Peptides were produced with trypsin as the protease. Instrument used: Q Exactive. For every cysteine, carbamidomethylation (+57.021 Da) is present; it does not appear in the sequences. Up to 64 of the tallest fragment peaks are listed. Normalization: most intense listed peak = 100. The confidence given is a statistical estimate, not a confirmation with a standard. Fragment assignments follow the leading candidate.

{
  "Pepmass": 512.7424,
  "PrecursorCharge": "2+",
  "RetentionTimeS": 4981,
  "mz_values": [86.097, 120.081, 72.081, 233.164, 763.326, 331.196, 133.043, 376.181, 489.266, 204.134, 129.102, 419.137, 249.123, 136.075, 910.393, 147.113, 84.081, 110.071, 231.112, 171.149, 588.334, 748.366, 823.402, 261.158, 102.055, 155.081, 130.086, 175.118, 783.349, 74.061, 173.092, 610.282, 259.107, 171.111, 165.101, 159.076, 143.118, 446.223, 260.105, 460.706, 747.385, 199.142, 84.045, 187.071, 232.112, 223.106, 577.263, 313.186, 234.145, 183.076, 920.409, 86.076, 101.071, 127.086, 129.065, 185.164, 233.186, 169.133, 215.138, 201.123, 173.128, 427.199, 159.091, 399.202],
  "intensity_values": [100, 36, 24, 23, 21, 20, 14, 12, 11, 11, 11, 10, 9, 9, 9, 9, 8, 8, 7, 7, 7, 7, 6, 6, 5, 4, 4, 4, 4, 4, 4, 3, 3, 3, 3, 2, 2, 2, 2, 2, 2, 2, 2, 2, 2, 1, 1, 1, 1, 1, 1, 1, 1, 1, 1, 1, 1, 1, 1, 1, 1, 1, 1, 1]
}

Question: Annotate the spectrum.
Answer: {"y1+ +K": 147.113, "y2+ +G": 204.134, "y4+ +GD": 376.181, "y5+ +I": 489.266, "y6+ +V": 588.334, "y7+ +C": 748.366, "y1-H2O+": 129.102, "y1-NH3+": 130.086, "b2-H2O+": 259.107, "b3-H2O+": 419.137, "a1+": 102.055, "a2+": 249.123, "internal-IG-CO": 143.118, "internal-IG": 171.111, "internal-CV-CO": 232.112, "internal-CV": 260.105, "imm(V)": 72.081, "imm(E-H2O)": 84.045, "imm(K-NH3)": 84.081, "imm(L/I)": 86.097, "imm(F)": 120.081, "imm(C(cam))": 133.043}

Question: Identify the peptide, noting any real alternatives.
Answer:
1) EFCVIGDGK - 99%

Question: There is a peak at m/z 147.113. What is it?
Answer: m/z 147.113 is y1+: the last residue (K), charge 1+.